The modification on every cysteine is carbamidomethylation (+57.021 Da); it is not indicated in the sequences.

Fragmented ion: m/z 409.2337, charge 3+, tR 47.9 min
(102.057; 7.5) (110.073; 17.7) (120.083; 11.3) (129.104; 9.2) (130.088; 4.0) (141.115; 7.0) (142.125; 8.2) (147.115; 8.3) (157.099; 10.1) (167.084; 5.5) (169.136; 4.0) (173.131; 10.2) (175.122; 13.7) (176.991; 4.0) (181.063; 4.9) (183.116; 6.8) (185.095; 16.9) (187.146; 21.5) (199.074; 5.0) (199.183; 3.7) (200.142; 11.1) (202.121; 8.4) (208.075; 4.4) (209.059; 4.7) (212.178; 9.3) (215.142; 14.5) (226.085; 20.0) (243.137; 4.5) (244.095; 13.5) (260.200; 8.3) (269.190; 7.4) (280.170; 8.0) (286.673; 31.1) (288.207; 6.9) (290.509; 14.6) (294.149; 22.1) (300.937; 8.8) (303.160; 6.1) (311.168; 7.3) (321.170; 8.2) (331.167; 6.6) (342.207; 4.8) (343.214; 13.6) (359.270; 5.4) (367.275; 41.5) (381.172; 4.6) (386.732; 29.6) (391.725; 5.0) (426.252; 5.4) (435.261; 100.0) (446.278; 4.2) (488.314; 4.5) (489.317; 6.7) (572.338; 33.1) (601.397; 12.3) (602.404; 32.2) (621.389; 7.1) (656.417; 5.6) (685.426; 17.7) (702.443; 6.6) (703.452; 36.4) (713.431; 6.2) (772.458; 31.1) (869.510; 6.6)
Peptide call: ENIPSLHFIR
Confidence: firm
Mods: none
Chemical formula: C56H88N16O15
Calculated mass: 1224.6615 Da
Precursor mass error: +14.5 ppm
Bond coverage: 7 of 9
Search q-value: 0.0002
Species: Carnobacterium maltaromaticum
Explained peaks: y1 175.122, y2 288.207, y4 572.338, y4^2 286.673, y5 685.426, y5^2 343.214, y6 772.458, y6^2 386.732, y7 869.510, y7^2 435.261, y7^3 290.509, b2 244.095, y7-H2O^2 426.252, b2-H2O 226.085, a1 102.057, int PS-CO 157.099, int PS-H2O 167.084, int PS 185.095, imm. H 110.073, imm. F 120.083

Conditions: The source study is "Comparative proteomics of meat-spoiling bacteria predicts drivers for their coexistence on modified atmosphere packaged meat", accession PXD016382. Conditions of this sample: material: bacterial cells; medium: meat simulation medium; time: exponential growth phase. Protein cleavage by trypsin. MS2 spectra: HCD, acquired on Q Exactive HF-X.